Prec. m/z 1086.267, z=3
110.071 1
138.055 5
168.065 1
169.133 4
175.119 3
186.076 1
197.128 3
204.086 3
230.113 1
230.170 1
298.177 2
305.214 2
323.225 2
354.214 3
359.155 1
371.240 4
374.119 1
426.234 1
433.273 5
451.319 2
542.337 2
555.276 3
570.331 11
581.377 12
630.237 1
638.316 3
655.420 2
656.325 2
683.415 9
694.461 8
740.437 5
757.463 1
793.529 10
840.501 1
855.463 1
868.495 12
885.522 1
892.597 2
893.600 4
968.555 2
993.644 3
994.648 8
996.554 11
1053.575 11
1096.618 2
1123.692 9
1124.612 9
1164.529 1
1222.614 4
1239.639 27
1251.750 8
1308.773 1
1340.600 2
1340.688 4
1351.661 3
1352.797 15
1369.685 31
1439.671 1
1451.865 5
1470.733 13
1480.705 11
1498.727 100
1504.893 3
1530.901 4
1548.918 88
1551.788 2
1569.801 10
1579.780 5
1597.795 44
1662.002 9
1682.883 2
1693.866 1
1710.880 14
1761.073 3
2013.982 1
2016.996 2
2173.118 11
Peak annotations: y(1) +R = 175.119, y(3) +PV = 371.240, y(5) +PI = 581.377, y(6) +L = 694.461, y(7) +V = 793.529, y(8) +V = 892.597, y(9) +T = 993.644, b(1) +[+304.2071]-Q = 433.273, b(2) +H = 570.331, b(3) +L = 683.415, b(4) +G = 740.437, b(5) +Q = 868.495, b(6) +Q = 996.554, b(7) +G = 1053.575, b(8) +A = 1124.612, b(9) +D = 1239.639, y(3)-NH3 = 354.214, y(14)-NH3 = 1530.901, b(5)-NH3²⁺ = 426.234, b(9)-NH3 = 1222.614, b(10)-NH3 = 1351.661, b(11)-NH3 = 1480.705, a(2) = 542.337, a(3) = 655.420, a(5) = 840.501, a(6) = 968.555, a(8) = 1096.618, int(PVT) = 298.177, int(TQE) = 359.155, int(DEE) = 374.119, int(PVTQE) = 555.276, int(PVTQET) = 656.325, immonium H = 110.071, whole tag = 305.214
Candidates:
  [+304.2071]-QHLGQQGADEEVIPVTQETVVLPIPVR | 99%
Modified residues: a TMTpro tag on the N-terminus; Share of listed intensity explained: 30%; Precursor neutral mass: 3255.779 Da

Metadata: The sample comes from Rattus norvegicus. Recorded for this sample: material: hippocampus; time: aged (70 weeks old at start); tmt mix: ethanol gavage and water gavage rats; fraction: 21. Digestion protease: trypsin. The data come from Q Exactive HF.